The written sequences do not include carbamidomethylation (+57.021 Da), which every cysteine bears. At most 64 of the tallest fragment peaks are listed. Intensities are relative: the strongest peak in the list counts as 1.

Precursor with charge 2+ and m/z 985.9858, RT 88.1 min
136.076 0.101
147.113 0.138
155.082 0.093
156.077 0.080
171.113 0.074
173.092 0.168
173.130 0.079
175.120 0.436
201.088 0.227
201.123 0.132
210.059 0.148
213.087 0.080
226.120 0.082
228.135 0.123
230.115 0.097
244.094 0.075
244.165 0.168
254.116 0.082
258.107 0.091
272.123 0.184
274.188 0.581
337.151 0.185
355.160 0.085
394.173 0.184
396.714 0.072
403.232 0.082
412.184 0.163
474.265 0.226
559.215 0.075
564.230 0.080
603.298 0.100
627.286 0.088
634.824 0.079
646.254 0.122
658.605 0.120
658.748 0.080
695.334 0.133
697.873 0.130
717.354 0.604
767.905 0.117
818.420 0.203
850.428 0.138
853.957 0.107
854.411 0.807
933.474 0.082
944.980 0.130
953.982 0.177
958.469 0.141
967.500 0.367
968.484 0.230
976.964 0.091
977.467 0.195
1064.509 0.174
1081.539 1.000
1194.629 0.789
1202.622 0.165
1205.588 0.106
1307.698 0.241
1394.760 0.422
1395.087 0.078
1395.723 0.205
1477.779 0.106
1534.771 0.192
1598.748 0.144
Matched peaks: 175.120 y1; 274.188 y2; 403.232 y3; 474.265 y4; 603.298 y5; 717.354 y6; 854.411 y7; 967.500 y8; 1081.539 y9; 1194.629 y10; 1307.698 y11; 1394.760 y12; 697.873 y12++; 850.428 y15++; 201.088 b2; 272.123 b3; 1064.509 y9-NH3; 1477.779 y13-CH4SO; 254.116 b3-H2O; 355.160 b4-H2O; 412.184 b5-H2O; 559.215 b6-H2O; 646.254 b7-H2O; 173.092 a2; 953.982 p-CH4SO++; 976.964 p-H2O++; 977.467 p-NH3++; 173.130 internal-SL-CO; 201.123 internal-SL; 228.135 internal-IN; 230.115 internal-ATG; 244.094 internal-NE
Suggested sequence: EAATGM(ox)SLINLHNEAEVR
Posterior probability: 0.99
Modifications: oxidation on M6; Calculated mass: 1969.9527 Da; Precursor error: +2.2 ppm; Share of listed intensity explained: 68%; Backbone bonds with an ion: 14 of 17; Protein match: RNA-binding protein RO60 (rop-1, Q27274); Residues: 498-515; Precursor neutral mass: 1969.957 Da

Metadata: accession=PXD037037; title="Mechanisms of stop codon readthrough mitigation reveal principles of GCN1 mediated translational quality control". Organisms in this study: Caenorhabditis elegans and Homo sapiens. The digestion used trypsin. Instrument: Q Exactive HF; fragmentation: HCD.